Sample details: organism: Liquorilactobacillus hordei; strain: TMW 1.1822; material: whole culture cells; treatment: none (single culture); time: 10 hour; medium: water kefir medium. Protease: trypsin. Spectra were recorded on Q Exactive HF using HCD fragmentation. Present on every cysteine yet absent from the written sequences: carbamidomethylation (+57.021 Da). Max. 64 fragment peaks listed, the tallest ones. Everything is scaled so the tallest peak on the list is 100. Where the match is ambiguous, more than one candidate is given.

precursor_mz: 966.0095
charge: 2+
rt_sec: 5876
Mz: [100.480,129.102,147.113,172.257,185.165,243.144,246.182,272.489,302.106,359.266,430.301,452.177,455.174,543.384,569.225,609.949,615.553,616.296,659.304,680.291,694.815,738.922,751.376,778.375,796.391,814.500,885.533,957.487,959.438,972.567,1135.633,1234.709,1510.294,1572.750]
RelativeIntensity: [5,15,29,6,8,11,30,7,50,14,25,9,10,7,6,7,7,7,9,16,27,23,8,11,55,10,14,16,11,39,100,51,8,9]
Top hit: (pyro)-QVEDNKVYSAAEAIALVK
Chance of being right: 99%
Chemical formula: C86H139N21O29
Calculated mass: 1930.0048 Da
Mass error: -0.2 ppm
Explained intensity: 83%
Bond coverage: 13 of 17
Protein match: Large ribosomal subunit protein uL1 (rplA, A0A3S6QSG1)
Order taken from the database: Q1-D4, A11-E12
Assignments:
- 147.113: y1
- 246.182: y2
- 359.266: y3
- 430.301: y4
- 543.384: y5
- 814.500: y8
- 885.533: y9
- 972.567: y10
- 1135.633: y11
- 1234.709: y12
- 738.922: y14++
- 455.174: b4
- 569.225: b5
- 796.391: b7
- 959.438: b8
- 659.304: b12++
- 694.815: b13++
- 751.376: b14++
- 1572.750: b15
- 129.102: y1-H2O
- 680.291: b6-NH3
- 778.375: b7-H2O
- 957.487: precursor-NH3++
- 243.144: NK internal